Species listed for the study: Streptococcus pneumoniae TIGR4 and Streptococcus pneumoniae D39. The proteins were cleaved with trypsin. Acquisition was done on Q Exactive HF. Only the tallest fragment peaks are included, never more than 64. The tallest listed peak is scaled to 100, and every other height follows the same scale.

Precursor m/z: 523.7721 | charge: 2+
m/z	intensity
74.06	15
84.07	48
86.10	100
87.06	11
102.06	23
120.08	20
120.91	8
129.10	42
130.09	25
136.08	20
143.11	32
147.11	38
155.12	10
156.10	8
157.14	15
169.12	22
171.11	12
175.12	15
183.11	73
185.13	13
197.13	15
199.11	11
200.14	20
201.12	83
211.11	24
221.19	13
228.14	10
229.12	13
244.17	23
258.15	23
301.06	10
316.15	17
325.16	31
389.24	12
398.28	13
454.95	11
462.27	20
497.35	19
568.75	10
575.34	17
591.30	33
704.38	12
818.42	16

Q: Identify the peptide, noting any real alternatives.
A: EVNLSDLEK
Probability correct: 99%

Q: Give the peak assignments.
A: 86.10 is immonium L/I | 87.06 is immonium N | 102.06 is a1 | 129.10 is y1-H2O | 130.09 is y1-NH3 | 147.11 is y1 | 201.12 is a2 | 211.11 is b2-H2O | 258.15 is y2-H2O | 316.15 is internal LSD | 325.16 is b3-H2O | 389.24 is y3 | 591.30 is y5 | 704.38 is y6 | 818.42 is y7

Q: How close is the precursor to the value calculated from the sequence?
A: We calculate m/z 523.7719, so the error is +0.5 ppm.

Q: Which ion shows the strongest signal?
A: m/z 86.10 is identified as immonium L/I, representing the immonium ion of leucine or isoleucine.

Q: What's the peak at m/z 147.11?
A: mz=147.11; ion=y1; description=the last residue (K), charge 1+